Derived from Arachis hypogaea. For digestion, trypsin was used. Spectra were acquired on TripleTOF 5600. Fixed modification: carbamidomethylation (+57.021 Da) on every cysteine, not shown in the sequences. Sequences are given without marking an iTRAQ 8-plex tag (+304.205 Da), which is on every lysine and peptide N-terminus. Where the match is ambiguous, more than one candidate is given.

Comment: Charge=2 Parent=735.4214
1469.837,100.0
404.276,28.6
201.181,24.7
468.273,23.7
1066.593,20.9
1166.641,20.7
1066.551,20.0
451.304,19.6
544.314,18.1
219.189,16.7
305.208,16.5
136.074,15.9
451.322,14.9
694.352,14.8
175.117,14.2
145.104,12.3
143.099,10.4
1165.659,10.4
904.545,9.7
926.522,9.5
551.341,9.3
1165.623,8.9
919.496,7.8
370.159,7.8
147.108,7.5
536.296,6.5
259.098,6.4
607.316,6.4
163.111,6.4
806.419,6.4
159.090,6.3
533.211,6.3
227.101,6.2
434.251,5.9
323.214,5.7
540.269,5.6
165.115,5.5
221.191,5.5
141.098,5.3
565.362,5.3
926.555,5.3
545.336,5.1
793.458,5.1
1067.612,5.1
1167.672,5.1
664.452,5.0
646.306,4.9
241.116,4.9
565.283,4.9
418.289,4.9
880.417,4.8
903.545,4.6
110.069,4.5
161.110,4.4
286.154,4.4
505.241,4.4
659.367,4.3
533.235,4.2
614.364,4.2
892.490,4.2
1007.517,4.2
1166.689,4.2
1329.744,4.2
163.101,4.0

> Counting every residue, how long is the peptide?
9 residues in total.

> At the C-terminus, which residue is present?
That is arginine (R).

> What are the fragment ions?
175.117 y1; 544.314 y4; 806.419 y6; 919.496 y7; 1066.551 y8; 404.276 b1; 551.341 b2; 926.522 b5; 1167.672 b7; 286.154 y2-NH3; 1469.837 p; 305.208 cleaved tag

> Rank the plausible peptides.
VFIFDLQQR (confident)